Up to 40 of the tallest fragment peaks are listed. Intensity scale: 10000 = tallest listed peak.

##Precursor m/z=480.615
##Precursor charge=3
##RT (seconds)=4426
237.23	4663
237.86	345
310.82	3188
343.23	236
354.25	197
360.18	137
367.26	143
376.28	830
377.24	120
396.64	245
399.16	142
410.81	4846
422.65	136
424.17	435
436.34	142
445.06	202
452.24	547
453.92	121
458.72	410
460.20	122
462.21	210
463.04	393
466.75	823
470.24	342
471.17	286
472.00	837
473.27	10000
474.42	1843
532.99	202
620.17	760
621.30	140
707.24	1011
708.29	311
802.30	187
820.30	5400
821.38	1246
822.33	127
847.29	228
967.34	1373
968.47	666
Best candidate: [TMT6plex]-SGFEGLFPK[TMT6plex] (0.99)
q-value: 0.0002; Organism: Mus musculus; Measured neutral mass: 1438.823 Da
Annotation: 237.23 is y2 2+; 310.82 is y3 2+; 376.28 is y1; 377.24 is y1 M+1; 410.81 is b6 2+; 473.27 is y2; 474.42 is y2 M+1; 532.99 is b8 2+; 620.17 is y3; 621.30 is y3 M+1; 707.24 is b5; 708.29 is b5 M+1; 820.30 is b6; 821.38 is b6 M+1; 967.34 is b7; 968.47 is b7 M+1

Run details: The sample analysed here came from Mus musculus. Cleavage enzyme: trypsin. Precursors were fragmented using CID. Fragments were measured at unit resolution, so match them within 0.5 m/z.